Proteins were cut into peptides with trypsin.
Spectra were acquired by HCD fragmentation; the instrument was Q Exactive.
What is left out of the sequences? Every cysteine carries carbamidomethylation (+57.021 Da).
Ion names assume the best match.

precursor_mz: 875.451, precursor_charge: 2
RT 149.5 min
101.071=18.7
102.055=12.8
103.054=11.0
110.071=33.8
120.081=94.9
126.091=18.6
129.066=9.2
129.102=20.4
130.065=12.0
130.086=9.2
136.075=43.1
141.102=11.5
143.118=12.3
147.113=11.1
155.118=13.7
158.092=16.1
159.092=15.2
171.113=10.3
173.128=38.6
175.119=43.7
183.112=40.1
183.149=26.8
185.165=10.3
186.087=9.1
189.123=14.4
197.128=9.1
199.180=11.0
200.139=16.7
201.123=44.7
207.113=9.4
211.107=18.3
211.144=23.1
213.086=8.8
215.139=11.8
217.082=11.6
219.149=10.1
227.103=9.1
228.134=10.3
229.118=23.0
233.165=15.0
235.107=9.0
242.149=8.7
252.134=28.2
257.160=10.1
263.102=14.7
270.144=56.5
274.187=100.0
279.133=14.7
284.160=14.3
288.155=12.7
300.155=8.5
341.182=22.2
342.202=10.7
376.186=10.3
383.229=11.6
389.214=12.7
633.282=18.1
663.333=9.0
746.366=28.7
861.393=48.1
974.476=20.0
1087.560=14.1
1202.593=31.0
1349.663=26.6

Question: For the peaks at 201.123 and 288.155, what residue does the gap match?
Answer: Peak-to-peak difference 87.032; matches serine (S), residue mass 87.032.

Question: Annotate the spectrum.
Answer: [(102.055, "immonium E"), (120.081, "immonium F"), (158.092, "y1-NH3"), (173.128, "a2"), (175.119, "y1"), (183.112, "b2-H2O"), (201.123, "b2"), (229.118, "internal DL"), (235.107, "internal FD-CO"), (257.160, "y2-NH3"), (263.102, "internal FD"), (270.144, "b3-H2O"), (274.187, "y2"), (288.155, "b3"), (342.202, "internal DLL"), (376.186, "internal IFD"), (383.229, "b4-H2O"), (389.214, "y3"), (633.282, "y5"), (663.333, "b6"), (746.366, "y6"), (861.393, "y7"), (974.476, "y8"), (1087.560, "y9"), (1202.593, "y10"), (1349.663, "y11")]

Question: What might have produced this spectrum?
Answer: ISSIFDLLDLEDDVR
Match confidence: high, 99%

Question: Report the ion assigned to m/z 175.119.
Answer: Assignment for m/z 175.119: y1, i.e. the last residue (R), charge 1+.

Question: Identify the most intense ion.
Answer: You are looking at y2 at m/z 274.187, which corresponds to the last 2 residues (VR), charge 1+.

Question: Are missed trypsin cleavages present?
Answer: It has none.

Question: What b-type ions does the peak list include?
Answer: b2, b3 and b6.